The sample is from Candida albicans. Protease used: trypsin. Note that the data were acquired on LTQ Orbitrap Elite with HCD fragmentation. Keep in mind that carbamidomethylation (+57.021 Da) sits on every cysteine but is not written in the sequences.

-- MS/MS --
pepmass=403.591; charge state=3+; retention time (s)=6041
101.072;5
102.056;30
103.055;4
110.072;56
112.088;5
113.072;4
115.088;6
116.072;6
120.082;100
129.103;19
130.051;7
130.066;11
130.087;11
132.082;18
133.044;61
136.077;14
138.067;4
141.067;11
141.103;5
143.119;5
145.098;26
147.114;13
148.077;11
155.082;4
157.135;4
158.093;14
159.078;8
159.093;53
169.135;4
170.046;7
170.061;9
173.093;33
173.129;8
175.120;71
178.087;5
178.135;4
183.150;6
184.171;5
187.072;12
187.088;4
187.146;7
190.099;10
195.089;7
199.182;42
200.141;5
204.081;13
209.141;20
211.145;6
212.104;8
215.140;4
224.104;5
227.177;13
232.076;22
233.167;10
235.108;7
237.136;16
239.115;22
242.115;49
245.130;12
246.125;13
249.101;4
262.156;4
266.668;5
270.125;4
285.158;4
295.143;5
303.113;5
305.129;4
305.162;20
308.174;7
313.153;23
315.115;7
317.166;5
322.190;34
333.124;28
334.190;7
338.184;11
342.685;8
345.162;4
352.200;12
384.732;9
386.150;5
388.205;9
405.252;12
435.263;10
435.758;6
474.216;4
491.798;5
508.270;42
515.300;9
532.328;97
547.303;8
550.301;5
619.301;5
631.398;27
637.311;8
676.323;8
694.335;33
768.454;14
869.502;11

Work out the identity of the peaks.
110.072 immonium H
112.088 immonium R-NH3
120.082 immonium F
158.093 y_1-NH3
175.120 y_1
199.182 a_2
227.177 b_2
266.668 y_4++
305.162 y_2-NH3
322.190 y_2
334.190 internal HVP
338.184 internal THV
352.200 internal LTH
384.732 y_6++
491.798 y_8++
515.300 y_4-NH3
532.328 y_4
631.398 y_5
768.454 y_6
869.502 y_7

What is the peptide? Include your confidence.
ILLTHVPLFR
Conf.: 99%

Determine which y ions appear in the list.
y1, y2, y4, y5, y6, y7 and y8.